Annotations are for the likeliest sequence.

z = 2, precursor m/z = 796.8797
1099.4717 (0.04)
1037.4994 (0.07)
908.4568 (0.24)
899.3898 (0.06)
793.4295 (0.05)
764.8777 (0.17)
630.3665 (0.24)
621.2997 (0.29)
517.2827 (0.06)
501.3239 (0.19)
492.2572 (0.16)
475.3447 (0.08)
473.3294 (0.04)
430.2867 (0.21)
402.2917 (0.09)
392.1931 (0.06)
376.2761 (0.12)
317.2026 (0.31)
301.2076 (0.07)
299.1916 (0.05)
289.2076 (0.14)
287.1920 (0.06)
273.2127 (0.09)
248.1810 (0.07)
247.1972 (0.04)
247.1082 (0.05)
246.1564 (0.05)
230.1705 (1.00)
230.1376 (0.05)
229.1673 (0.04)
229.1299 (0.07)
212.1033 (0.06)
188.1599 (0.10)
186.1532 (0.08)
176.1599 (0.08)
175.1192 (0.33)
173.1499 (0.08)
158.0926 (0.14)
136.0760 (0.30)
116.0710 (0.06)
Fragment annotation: 175.1192 [y1], 246.1564 [y2], 317.2026 [b1], 430.2867 [b2], 501.3239 [b3], 630.3665 [b4], 793.4295 [b5], 908.4568 [b6], 1037.4994 [b7], 158.0926 [y1-NH3], 229.1299 [y2-NH3], 392.1931 [y3-NH3], 492.2572 [y4-CH4SO], 621.2997 [y5-CH4SO], 899.3898 [y7-CH4SO], 1099.4717 [y9-CH4SO], 289.2076 [a1], 402.2917 [a2], 473.3294 [a3], 764.8777 [prec-CH4SO++], 136.0760 [immonium Y], 230.1705 [tag ion]
Interpretation: [TMT6plex]-SLAEYDEM[Oxidation]YAR, very strong, 99%
Mods: a TMT 6/10/11-plex tag on the N-terminus and oxidation on M8 | Monoisotopic mass: 1591.7391 Da | Error: +3.6 ppm | Backbone bonds with an ion: 9 of 10 | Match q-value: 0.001 | Protein match: Acetyl-coenzyme A synthetase (EMIHUDRAFT_451133, R1CA29) | Position in protein: 62-72 | Stretches of unproven order: M8-Y9

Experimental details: The sample originates from Emiliania huxleyi. The digest was prepared with trypsin. Instrument: Q Exactive HF, HCD.